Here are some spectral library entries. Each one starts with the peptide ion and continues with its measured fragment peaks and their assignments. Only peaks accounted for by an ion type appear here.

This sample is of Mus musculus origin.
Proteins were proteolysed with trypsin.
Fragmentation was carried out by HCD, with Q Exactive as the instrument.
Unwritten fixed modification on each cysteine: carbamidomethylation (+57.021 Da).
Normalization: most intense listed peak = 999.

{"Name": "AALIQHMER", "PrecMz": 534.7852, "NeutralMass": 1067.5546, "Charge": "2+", "mz": [84.05, 86.10, 101.07, 110.07, 115.09, 143.08, 175.12, 199.18, 227.18, 256.17, 304.16, 341.26, 341.66, 342.15, 369.25, 407.21, 435.21, 463.75, 499.27, 572.26, 682.32, 683.30, 700.32, 813.41, 926.49], "rel_int": [84, 999, 119, 125, 183, 188, 173, 144, 47, 577, 58, 60, 91, 103, 68, 187, 152, 260, 144, 466, 56, 111, 674, 336, 98], "ion": ["imm E-H2O", "imm L/I", "imm Q", "imm H", "a2", "b2", "y1", "internal-LI-CO", "internal-LI", "b3", "y2", "a4", "y5-H2O 2+", "y5-NH3 2+", "b4", "y6 2+", "y3", "y7 2+", "y8 2+", "y4", "y5-H2O", "y5-NH3", "y5", "y6", "y7"]}
Estimated probability: 99%

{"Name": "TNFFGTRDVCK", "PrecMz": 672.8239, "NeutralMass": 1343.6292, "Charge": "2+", "mz": [120.08, 129.10, 130.09, 147.11, 216.10, 307.14, 363.17, 406.21, 565.28, 622.30, 663.82, 664.31, 835.41, 939.44, 982.48, 1010.50, 1038.50, 1129.55, 1198.53], "rel_int": [246, 319, 214, 399, 999, 362, 319, 202, 327, 179, 113, 275, 495, 260, 486, 75, 199, 318, 130], "ion": ["imm F", "y1-H2O", "y1-NH3", "y1", "b2", "y2", "b3", "y3", "y9 2+", "y10 2+", "prec-H2O 2+", "prec-NH3 2+", "y7", "b8", "y8", "a9", "b9", "y9", "b10"]}
Estimated probability: 99%

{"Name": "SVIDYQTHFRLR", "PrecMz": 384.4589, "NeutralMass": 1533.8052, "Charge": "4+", "mz": [110.07, 120.08, 136.08, 159.11, 175.12, 187.11, 201.12, 229.12, 292.13, 356.21, 364.72, 406.73, 415.24, 470.27, 470.76, 479.27, 551.80, 552.29, 560.80, 574.35, 609.31, 609.81, 618.32, 711.41, 812.45], "rel_int": [43, 38, 258, 999, 97, 129, 80, 53, 24, 24, 53, 26, 178, 36, 91, 193, 35, 65, 617, 45, 69, 134, 870, 28, 36], "ion": ["imm H", "imm F", "imm Y", "a2", "y1", "b2", "internal-ID-CO", "internal-ID", "internal-YQ", "y5-NH3 2+", "y5 2+", "y6-NH3 2+", "y6 2+", "y7-H2O 2+", "y7-NH3 2+", "y7 2+", "y8-H2O 2+", "y8-NH3 2+", "y8 2+", "y4-NH3", "y9-H2O 2+", "y9-NH3 2+", "y9 2+", "y5-NH3", "y6-NH3"]}
Estimated probability: 99%

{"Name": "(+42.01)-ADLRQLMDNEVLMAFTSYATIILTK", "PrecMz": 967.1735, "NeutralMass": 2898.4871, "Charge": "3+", "mz": [215.14, 245.13, 248.16, 359.12, 361.25, 474.33, 614.79, 664.32, 688.46, 720.86, 739.42, 759.50, 786.38, 821.90, 822.41, 870.45, 922.57, 985.48, 1009.60, 1110.65, 1228.57, 1257.71, 1327.64, 1440.72, 1459.79, 1571.76, 1642.80], "rel_int": [55, 53, 164, 120, 200, 248, 999, 624, 171, 375, 246, 204, 52, 95, 172, 329, 237, 234, 367, 422, 623, 521, 651, 344, 128, 131, 125], "ion": ["internal-TI", "internal-LM", "y2", "internal-DNE", "y3", "y4", "b10 2+", "b11 2+", "y6", "b12 2+", "b6", "y7", "b13 2+", "b14 2+", "b14 2+ isotope", "b7", "y8", "b8", "y9", "y10", "b10", "y11", "b11", "b12", "y13", "b13", "b14"]}
Estimated probability: 99%